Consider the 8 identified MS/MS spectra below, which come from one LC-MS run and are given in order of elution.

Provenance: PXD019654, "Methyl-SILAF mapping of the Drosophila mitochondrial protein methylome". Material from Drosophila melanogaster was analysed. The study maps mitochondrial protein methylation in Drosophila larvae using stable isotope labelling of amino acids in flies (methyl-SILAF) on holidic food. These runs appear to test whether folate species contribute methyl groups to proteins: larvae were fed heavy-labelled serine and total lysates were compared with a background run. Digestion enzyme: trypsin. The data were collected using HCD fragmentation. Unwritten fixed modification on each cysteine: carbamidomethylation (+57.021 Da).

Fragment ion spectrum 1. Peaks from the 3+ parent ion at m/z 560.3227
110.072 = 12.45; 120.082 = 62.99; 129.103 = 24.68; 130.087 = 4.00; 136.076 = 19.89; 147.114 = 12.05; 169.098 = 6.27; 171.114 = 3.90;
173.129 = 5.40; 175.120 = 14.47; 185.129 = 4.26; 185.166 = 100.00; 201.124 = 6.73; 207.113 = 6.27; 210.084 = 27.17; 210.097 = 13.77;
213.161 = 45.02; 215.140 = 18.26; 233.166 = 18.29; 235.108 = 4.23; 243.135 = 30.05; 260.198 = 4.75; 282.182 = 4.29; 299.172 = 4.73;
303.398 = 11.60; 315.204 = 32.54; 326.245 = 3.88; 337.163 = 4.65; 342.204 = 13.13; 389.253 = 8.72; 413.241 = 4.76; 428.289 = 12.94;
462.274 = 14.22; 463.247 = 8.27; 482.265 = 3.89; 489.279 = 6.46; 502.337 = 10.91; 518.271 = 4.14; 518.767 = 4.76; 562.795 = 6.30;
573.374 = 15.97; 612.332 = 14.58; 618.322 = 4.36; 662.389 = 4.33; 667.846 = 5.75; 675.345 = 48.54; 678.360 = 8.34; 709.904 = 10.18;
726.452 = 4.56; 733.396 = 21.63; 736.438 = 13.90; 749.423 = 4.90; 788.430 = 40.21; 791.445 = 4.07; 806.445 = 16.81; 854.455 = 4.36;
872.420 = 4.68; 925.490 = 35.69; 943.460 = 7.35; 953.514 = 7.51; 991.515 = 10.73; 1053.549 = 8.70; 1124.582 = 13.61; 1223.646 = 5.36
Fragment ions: y1 +K (147.114), y3 +PA (315.204), y4 +F (462.274), y6 +TV (662.389), y7 +S (749.423), y8 +G (806.445), y9 +F (953.514), b2 +VL (213.161), b7 (726.452), y1-H2O (129.103), y1-NH3 (130.087), y2-NH3 (201.124), y8-H2O (788.430), a2 (185.166), GQL internal (299.172), imm F (120.082)
Ranking:
1) VLKGQLSFGSTVFPAK, secure, 98%
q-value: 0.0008

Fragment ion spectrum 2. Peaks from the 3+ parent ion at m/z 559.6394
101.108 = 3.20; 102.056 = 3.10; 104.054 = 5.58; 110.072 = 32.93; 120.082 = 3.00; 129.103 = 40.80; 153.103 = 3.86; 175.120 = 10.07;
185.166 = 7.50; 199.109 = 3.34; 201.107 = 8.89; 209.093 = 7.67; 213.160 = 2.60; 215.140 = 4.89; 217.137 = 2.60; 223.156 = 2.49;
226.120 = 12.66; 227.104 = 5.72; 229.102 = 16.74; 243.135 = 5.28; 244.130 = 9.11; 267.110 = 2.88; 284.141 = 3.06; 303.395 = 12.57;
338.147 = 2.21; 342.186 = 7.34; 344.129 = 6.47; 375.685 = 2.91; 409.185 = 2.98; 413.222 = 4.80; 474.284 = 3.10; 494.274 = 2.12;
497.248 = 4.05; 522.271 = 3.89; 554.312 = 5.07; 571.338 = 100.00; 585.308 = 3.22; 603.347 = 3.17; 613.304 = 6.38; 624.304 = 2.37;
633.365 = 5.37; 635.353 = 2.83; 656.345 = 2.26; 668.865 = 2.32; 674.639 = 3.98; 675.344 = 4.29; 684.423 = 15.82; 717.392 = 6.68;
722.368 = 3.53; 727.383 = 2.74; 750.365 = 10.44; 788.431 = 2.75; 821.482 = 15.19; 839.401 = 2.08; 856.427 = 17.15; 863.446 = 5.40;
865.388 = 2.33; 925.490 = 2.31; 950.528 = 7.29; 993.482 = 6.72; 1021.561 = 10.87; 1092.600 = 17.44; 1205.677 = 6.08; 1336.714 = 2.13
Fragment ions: y1 +R (175.120), y3 +WL (474.284), y4 +P (571.338), y5 +I (684.423), y6 +H (821.482), y7 +E (950.528), y8 +A (1021.561), y9 +A (1092.600), y10 +I (1205.677), y10^2 (603.347), y11 +M (1336.714), y11^2 (668.865), y12^2 +P (717.392), b2 +KD (244.130), b5 +PMI (585.308), b6 +A (656.345), b7 +A (727.383), b8 +E (856.427), b9 +H (993.482), b9^2 (497.248), y4-NH3 (554.312), b2-H2O (226.120), b2-NH3 (227.104), b8-NH3 (839.401), a1 (101.108), PM-CO internal (201.107), PM internal (229.102), EH internal (267.110), PW internal (284.141), AEH internal (338.147), PMI internal (342.186), DPM internal (344.129), AAEH internal (409.185), PMIA internal (413.222), PMIAAE internal (613.304), imm E (102.056), imm M (104.054), imm H (110.072)
Ranking:
1) KDPMIAAEHIPWLR, secure, 99%
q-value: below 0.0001

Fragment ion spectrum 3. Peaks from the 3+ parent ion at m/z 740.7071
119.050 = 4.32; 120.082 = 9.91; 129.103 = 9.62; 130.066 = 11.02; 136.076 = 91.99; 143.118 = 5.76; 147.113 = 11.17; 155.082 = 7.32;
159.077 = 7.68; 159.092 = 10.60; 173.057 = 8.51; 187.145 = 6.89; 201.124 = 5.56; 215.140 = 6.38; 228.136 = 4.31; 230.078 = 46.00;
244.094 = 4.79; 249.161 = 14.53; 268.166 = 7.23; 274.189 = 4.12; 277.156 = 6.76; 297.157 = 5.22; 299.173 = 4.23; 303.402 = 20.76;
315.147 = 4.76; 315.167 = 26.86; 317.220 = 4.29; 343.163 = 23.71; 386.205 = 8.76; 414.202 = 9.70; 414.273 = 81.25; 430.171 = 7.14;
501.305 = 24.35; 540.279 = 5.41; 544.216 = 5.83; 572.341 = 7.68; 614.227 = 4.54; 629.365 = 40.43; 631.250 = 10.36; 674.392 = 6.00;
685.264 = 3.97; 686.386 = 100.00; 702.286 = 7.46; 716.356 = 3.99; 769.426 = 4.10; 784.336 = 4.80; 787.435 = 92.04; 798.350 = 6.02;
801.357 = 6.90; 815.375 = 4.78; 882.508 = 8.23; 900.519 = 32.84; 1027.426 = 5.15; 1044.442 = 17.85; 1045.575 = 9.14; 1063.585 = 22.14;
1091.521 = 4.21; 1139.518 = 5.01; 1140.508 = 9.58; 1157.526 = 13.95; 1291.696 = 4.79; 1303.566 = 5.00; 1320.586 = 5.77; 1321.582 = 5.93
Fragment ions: y1 +K (147.113), y3 +GI (317.220), y4 +P (414.273), y5 +S (501.305), y6 +A (572.341), y7 +G (629.365), y8 +G (686.386), y9 +T (787.435), y10 +L (900.519), y11 +Y (1063.585), y13 +DI (1291.696), b2 +DG (173.057), b3 +G (230.078), b4 +I (343.163), b5 +A (414.202), b8 +SNW (801.357), b10 +QD (1044.442), b11 +I (1157.526), b12 +Y (1320.586), y1-H2O (129.103), y9-H2O (769.426), y10-H2O (882.508), y11-H2O (1045.575), b8-NH3 (784.336), b10-NH3 (1027.426), b11-H2O (1139.518), b11-NH3 (1140.508), b12-NH3 (1303.566), a4 (315.167), a5 (386.205), PG internal (155.082), AS internal (159.077), LT-CO internal (187.145), LT internal (215.140), GGI internal (228.136), QD internal (244.094), IY-CO internal (249.161), PGI internal (268.166), IY internal (277.156), GGIA internal (299.173), WQ internal (315.147), WQD internal (430.171), NWQD internal (544.216), imm Y (136.076), imm W (159.092), b12 M+1 (1321.582)
Ranking:
1) DGGIASNWQDIYLTGGASPGIK, secure, 99%
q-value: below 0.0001

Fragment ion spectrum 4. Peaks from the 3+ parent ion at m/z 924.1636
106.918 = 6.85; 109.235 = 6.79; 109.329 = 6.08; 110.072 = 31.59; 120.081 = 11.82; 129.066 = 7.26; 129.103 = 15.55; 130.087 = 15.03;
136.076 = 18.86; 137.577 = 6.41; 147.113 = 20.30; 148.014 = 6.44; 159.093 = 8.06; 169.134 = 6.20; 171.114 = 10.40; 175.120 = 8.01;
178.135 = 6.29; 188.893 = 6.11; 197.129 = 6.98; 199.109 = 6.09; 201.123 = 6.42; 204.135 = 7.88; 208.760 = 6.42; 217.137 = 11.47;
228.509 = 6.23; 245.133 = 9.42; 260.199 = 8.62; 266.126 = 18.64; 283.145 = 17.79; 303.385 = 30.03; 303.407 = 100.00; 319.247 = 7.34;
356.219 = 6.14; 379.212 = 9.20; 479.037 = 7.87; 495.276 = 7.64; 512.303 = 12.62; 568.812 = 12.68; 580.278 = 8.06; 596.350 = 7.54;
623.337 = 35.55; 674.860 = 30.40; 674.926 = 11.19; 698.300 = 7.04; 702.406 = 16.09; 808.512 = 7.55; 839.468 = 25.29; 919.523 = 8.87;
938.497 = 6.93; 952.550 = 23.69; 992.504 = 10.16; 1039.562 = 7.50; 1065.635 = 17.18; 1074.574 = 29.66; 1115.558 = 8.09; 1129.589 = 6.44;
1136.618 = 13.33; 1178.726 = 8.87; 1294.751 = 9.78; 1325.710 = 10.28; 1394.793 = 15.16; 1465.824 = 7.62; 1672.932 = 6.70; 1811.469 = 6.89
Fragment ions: y1 +K (147.113), y2 +I (260.199), y6 (702.406), y7 +H (839.468), y8 +I (952.550), y9 +L (1065.635), y10 +I (1178.726), y12 +TD (1394.793), y13 +A (1465.824), y21^2 (1074.574), b2 +IM (245.133), b4 +IH (495.276), b5 +Q (623.337), b10 (992.504), y1-H2O (129.103), y1-NH3 (130.087), y22-H2O^2 (1129.589), a2 (217.137), EII internal (356.219), IHQ internal (379.212), imm H (110.072)
Ranking:
1) IMIHQPSGGAQGQATDILIHAEEIIK, secure, 99%
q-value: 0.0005

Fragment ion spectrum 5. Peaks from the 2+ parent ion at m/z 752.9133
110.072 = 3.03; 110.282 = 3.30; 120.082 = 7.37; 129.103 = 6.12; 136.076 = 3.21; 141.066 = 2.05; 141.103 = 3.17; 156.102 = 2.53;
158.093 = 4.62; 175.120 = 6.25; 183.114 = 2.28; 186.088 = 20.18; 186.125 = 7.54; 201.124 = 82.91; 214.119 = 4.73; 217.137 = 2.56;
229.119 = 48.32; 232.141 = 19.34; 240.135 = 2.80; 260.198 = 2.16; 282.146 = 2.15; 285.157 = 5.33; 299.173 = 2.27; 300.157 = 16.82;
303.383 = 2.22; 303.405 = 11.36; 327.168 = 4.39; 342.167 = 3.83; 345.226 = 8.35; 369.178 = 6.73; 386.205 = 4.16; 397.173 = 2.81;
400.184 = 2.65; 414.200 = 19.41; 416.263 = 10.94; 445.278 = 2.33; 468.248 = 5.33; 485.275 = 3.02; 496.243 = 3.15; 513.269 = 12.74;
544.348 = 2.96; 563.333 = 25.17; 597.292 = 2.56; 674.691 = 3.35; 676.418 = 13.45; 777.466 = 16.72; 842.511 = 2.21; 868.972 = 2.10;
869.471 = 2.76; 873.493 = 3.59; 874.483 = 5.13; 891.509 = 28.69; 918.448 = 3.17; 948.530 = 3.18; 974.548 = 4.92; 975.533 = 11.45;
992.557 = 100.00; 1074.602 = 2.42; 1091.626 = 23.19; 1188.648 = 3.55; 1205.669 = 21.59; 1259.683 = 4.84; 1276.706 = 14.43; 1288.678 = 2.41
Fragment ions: y1 +R (175.120), y2 +G (232.141), y3 +L (345.226), y4 +A (416.263), y5 +F (563.333), y6 +I (676.418), y7 +T (777.466), y8 +N (891.509), y9 +T (992.557), y10 +V (1091.626), y11 +N (1205.669), y12 +A (1276.706), b2 +DI (229.119), b3 +A (300.157), b4 +N (414.200), b5 +V (513.269), y1-NH3 (158.093), y8-H2O (873.493), y8-NH3 (874.483), y9-H2O (974.548), y9-NH3 (975.533), y10-NH3 (1074.602), y11-NH3 (1188.648), y12-NH3 (1259.683), b3-H2O (282.146), b4-NH3 (397.173), b5-NH3 (496.243), b6-NH3 (597.292), a2 (201.124), a4 (386.205), a5 (485.275), AN internal (186.088), NV-CO internal (186.125), NV internal (214.119), ANV internal (285.157), IAN internal (299.173), imm F (120.082)
Ranking:
1) DIANVTNTIFALGR, secure, 99%
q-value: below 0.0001

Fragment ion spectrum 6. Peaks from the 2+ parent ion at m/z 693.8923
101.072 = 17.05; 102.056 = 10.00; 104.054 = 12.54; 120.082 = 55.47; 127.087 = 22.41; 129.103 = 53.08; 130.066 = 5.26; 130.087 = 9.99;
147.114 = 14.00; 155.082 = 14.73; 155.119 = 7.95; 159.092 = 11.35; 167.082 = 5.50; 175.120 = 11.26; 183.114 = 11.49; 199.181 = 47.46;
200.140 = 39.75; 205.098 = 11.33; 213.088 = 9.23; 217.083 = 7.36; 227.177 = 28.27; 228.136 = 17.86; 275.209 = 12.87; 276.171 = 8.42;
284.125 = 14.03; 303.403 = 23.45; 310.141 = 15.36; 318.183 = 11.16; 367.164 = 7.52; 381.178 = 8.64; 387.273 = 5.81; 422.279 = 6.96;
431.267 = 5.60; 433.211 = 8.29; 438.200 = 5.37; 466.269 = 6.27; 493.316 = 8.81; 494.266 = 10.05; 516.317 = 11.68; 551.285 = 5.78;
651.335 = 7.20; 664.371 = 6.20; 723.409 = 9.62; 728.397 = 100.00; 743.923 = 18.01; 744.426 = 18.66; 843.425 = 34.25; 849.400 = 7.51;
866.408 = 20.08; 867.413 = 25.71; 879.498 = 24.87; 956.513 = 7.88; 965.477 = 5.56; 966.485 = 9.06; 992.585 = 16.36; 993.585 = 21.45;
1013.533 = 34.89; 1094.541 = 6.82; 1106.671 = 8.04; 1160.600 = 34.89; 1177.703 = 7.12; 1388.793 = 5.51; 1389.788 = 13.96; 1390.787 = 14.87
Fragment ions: y1 +R (175.120), y3 +VL (387.273), y4 +E (516.317), y6 +PD (728.397), y7 +D (843.425), y8 +I (956.513), y9 +G (1013.533), y10 +F (1160.600), b2 +LL (227.177), b4 +FG (431.267), a2 (199.181), LFG internal (318.183), FGID internal (433.211), imm E (102.056), imm F (120.082)
Ranking:
1) LLFGIDPDEVLR, probable, 90%
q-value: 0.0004

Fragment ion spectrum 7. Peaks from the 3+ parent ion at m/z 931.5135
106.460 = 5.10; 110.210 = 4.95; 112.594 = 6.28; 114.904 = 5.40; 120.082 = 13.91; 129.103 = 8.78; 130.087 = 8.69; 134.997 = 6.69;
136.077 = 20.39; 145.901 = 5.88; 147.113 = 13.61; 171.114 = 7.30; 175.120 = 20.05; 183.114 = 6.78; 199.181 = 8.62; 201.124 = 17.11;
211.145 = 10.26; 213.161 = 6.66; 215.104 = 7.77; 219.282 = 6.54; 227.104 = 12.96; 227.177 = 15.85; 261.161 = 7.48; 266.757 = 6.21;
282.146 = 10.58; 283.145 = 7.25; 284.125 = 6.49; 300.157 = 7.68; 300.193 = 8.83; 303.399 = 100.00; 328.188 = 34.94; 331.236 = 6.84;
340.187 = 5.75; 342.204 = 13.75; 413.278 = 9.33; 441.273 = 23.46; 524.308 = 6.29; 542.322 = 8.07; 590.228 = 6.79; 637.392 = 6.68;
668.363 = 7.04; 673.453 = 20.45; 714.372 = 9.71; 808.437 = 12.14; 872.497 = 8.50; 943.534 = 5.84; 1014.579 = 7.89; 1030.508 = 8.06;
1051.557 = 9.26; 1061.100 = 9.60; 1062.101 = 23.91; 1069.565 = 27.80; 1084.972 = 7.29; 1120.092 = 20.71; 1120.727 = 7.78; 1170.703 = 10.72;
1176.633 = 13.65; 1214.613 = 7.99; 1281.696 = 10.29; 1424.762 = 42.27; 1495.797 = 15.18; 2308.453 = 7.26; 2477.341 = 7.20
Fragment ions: y1 +R (175.120), y7 (808.437), y9 +KD (1051.557), y10 +Y (1214.613), y12 +PL (1424.762), y13 +A (1495.797), y19^2 (1069.565), y20^2 +T (1120.092), y21^2 +L (1176.633), b2 +VD (215.104), b3 +I (328.188), b4 +L (441.273), b6-H2O (637.392), a3 (300.193), a4 (413.278), TPT-H2O internal (282.146), TPT internal (300.157), DIL internal (342.204), imm F (120.082), imm Y (136.077)
Ranking:
1) VDILLTPTTLTEAPLYKDFASLTNR, probable, 90%
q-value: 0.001

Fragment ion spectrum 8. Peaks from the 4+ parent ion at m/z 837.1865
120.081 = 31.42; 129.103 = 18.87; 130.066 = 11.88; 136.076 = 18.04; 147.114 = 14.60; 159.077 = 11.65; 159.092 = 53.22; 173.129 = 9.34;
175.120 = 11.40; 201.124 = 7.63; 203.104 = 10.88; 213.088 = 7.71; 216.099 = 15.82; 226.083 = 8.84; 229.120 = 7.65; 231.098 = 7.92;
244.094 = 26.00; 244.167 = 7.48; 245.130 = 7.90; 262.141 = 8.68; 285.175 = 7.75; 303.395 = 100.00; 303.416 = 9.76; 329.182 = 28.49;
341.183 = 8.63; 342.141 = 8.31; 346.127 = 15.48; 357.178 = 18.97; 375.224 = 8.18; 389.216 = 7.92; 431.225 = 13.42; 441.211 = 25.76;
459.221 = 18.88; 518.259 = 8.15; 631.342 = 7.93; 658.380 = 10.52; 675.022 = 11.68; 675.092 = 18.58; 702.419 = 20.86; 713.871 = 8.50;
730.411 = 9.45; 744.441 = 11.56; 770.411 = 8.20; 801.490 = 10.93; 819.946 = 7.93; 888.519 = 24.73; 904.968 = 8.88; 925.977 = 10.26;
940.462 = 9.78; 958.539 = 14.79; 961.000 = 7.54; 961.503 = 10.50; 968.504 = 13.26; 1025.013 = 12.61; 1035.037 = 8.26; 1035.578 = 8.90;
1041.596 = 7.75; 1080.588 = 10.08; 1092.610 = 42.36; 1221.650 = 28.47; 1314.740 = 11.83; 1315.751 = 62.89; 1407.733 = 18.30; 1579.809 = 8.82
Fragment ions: y1 +K (147.114), y2 +D (262.141), y3 +L (375.224), y6 +AQK (702.419), y7 +V (801.490), y8 +S (888.519), y9 +F (1035.578), y10 +G (1092.610), y11 +E (1221.650), y12 +W (1407.733), y14 +TA (1579.809), y17^2 +IVE (961.000), b2 +TG (159.077), b3 +G (216.099), b6 +SGV (459.221), y1-H2O (129.103), b5-H2O (342.141), b6-H2O (441.211), b19-NH3^2 (925.977), a6 (431.225), PDK internal (341.183), imm F (120.081), imm W (159.092), y17^2 M+1 (961.503)
Ranking:
1) TGGSGVPDKHGITAFIVETAWEGFSVAQKLDK, probable, 90%
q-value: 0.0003